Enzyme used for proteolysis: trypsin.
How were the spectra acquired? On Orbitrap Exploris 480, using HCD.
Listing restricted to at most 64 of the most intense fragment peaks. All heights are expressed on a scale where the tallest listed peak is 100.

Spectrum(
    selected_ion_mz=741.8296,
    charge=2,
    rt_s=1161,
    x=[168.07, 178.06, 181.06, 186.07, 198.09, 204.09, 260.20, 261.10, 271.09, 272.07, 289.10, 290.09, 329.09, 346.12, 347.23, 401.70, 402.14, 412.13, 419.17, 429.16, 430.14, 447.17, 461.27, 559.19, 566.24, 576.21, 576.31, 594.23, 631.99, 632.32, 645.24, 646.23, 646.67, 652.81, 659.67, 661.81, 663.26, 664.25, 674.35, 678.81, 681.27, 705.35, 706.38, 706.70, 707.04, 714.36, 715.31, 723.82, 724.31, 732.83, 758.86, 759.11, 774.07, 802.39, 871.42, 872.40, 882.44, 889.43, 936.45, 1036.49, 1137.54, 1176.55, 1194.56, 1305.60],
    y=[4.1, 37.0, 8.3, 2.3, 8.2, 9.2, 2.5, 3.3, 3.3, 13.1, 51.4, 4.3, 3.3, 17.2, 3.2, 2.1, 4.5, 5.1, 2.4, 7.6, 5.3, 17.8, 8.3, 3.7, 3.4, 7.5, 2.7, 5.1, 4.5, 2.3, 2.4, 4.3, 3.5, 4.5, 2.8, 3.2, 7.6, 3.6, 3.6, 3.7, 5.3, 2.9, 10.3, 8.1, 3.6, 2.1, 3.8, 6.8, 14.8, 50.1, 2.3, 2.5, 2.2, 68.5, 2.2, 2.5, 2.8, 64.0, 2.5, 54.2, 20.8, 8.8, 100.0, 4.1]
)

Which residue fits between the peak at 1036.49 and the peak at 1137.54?
Peak-to-peak difference 101.05; matches threonine (T), residue mass 101.05.

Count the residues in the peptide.
It has 13 residues.

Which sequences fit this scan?
C[Carbamidomethyl]QGTFSPEDNSIK
Confidence in the match: near certain, 99%

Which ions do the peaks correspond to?
260.20	y2
347.23	y3
461.27	y4
802.39	y7
401.70	y7^2+
889.43	y8
1036.49	y9
1137.54	y10
1194.56	y11
661.81	y12^2+
289.10	b2
346.12	b3
447.17	b4
594.23	b5
681.27	b6
871.42	y8-18
872.40	y8-17
1176.55	y11-18
1305.60	y12-17
652.81	y12-18^2+
271.09	b2-18
272.07	b2-17
329.09	b3-17
429.16	b4-18
430.14	b4-17
663.26	b6-18
261.10	a2
419.17	a4
566.24	a5
732.83	p-18^2+

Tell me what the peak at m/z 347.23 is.
m/z 347.23 is y3: the last 3 residues (SIK), charge 1+.

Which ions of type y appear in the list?
y2, y3, y4, y7, y8, y9, y10, y11 and y12.